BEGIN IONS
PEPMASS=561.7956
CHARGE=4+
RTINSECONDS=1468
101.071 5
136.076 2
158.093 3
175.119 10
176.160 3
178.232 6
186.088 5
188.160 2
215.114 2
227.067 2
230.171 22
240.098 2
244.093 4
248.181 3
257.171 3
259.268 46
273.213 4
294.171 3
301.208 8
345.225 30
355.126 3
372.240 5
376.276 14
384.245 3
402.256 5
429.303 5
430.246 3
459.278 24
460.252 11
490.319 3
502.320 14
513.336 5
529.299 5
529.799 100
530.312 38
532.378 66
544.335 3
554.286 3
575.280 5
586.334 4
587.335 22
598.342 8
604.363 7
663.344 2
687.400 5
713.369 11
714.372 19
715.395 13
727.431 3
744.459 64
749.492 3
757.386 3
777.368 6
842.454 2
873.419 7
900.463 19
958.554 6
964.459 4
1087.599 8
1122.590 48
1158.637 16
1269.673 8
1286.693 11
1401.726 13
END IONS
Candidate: [+229.1629]-ATGAGQQDQAEVDPN[+0.9840]K[+229.1629]R [very high]
PTMs: a TMT 6/10/11-plex tag on the N-terminus, deamidation on N15 and a TMT 6/10/11-plex tag on K16
Formula: C87[13C]8H156N26[15N]2O34
Calculated monoisotopic mass: 2243.1548 Da
Error: -0.7 ppm
Explained intensity: 55%
Source protein: Dihydrolipoyllysine-residue acetyltransferase component of pyruvate dehydrogenase complex (pdhC, P21883)
Location: 123-139
Species: Bacillus subtilis
Measured neutral mass: 2243.153 Da
Stretches of unproven order: P14-N15
Identified fragments: 175.119 y1; 532.378 y2; 744.459 y4; 430.246 y5^2+; 958.554 y6; 1087.599 y7; 1158.637 y8; 1286.693 y9; 1401.726 y10; 301.208 b1; 402.256 b2; 459.278 b3; 530.312 b4; 587.335 b5; 715.395 b6; 158.093 y1-NH3; 727.431 y4-NH3; 842.454 y5-NH3; 1269.673 y9-NH3; 384.245 b2-H2O; 273.213 a1; 502.320 a4; 687.400 a6; 1122.590 p^2+; 186.088 internal GQ; 244.093 internal QD; 101.071 Q immonium; 230.171 cleaved tag

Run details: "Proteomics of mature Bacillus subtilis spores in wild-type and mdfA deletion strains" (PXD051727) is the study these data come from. Sample species: Bacillus subtilis PY79. Recorded for this sample: strain: PY79; material: mature spores; extract: high pH reversed-phase peptide fraction; fraction: 1. Enzyme used for proteolysis: trypsin. The instrument in this experiment was Orbitrap Fusion.